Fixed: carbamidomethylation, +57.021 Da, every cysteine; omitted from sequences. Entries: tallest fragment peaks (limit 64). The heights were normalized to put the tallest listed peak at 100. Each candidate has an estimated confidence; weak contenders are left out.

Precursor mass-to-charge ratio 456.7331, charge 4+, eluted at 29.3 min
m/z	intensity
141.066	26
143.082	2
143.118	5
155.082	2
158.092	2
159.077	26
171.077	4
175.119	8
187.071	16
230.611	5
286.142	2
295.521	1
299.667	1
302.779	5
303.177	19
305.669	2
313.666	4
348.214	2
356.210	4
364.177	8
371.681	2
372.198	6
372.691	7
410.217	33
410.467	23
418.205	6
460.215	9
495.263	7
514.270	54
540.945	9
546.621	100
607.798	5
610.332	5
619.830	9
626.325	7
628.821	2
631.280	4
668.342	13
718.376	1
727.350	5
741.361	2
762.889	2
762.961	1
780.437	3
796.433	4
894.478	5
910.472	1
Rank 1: GEPGLRGEIGNP(ox)GRDGAR
Est. probability: 40%
Not ruled out: n/a
Fragment matches: y16+++ = 546.621, y15+++ = 514.270, y16++++ = 410.217, a2 = 159.077, y16++++ 13C = 410.467, y3 = 303.177, b2 = 187.071, y1 = 175.119, y7-NH3++ = 364.177, y14+++ = 495.263, y7++ = 372.691, y4 = 418.205, y12++ = 607.798, b6 = 610.332, y7-NH3 = 727.350, int P(ox)G = 171.077, b6++ = 305.669, int P(ox)G-CO = 143.082, int PG = 155.082, y1-NH3 = 158.092

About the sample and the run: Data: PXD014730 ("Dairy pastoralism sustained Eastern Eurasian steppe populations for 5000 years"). Derived from Homo sapiens. Recorded for this sample: material: dental calculus; extract: demineralized, SP3 protein extraction. The protein sample was treated with trypsin for digestion. Instrument used: Q Exactive.